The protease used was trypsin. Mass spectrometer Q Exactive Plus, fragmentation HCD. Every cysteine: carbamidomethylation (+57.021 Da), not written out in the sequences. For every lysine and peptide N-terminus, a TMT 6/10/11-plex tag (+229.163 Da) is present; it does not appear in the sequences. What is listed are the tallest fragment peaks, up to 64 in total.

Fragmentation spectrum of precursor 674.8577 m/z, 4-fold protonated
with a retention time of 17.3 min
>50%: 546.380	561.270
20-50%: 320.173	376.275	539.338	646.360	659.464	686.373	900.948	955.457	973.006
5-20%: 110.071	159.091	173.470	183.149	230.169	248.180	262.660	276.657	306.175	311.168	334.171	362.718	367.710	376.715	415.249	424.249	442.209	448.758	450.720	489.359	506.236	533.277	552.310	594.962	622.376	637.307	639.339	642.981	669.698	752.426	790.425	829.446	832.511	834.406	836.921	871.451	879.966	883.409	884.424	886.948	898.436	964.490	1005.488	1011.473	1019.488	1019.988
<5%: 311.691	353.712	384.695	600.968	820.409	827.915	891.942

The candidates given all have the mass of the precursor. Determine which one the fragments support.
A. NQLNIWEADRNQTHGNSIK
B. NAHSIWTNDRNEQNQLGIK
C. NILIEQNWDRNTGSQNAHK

Candidate B. Matches (b and y ions) = 2 for A, 19 for B and 1 for C.

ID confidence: secure
Peaks accounted for:
mz,ion
376.275,y1
489.359,y2
546.380,y3
659.464,y4
829.446,y12^2+
879.966,y13^2+
973.006,y14^2+
415.249,b2
552.310,b3
276.657,b3^2+
639.339,b4
320.173,b4^2+
752.426,b5
376.715,b5^2+
834.406,b12^2+
898.436,b13^2+
955.457,b14^2+
637.307,b14^3+
1019.488,b15^2+
871.451,y13-17^2+
964.490,y14-17^2+
311.168,b4-18^2+
367.710,b5-18^2+
110.071,imm(H)
159.091,imm(W)
230.169,tag ion
1019.988,b15^2+ isotope